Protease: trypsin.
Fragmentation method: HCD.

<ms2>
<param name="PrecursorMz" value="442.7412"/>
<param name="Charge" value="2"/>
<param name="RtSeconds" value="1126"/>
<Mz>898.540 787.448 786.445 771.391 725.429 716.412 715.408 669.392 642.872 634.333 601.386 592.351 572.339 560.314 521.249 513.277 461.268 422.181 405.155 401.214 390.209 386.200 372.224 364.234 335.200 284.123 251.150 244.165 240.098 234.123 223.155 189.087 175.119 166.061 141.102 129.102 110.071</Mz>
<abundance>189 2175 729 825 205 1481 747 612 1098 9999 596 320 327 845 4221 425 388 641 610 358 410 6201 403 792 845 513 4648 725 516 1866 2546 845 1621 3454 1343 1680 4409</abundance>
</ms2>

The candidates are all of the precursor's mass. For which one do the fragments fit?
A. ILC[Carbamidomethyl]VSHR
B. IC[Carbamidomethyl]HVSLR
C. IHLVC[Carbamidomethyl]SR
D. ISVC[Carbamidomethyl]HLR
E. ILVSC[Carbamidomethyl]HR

Choose C, IHLVC[Carbamidomethyl]SR. The number of matched b and y ions is 3 for A, 3 for B, 8 for C, 3 for D and 3 for E.

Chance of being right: 99%
Fragment assignments: y5 634.333, y6++ 386.200, b2 251.150, imm H 110.071, y4 521.249, a2 223.155, y1 175.119, y6 771.391, b3 364.234, y3 422.181, y3-NH3 405.155